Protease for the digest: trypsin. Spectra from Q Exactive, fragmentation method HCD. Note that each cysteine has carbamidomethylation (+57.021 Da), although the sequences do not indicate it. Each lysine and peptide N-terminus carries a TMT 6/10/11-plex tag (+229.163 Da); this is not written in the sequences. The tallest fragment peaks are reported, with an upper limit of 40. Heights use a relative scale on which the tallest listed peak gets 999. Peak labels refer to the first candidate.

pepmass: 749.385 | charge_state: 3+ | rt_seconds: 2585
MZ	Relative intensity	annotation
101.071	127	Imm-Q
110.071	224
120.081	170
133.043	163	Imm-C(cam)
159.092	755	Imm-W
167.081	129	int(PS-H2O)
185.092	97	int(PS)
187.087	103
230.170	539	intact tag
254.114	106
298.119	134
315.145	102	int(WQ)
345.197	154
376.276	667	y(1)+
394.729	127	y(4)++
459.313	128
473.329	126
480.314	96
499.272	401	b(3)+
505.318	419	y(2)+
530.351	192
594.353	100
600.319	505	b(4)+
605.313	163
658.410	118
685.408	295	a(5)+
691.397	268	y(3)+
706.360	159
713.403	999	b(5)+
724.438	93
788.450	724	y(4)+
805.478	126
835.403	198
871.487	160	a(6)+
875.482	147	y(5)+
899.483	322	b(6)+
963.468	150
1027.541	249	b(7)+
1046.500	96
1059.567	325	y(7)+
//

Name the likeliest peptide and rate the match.
GPDTLWQCPSSPWEK
Match confidence: very strong

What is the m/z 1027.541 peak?
m/z 1027.541 is identified as b(7)+, representing the first 7 residues (GPDTLWQ), charge 1+.

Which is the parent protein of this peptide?
Scavenger receptor cysteine-rich type 1 protein M130 (CD163, Q86VB7), residues 898 to 912.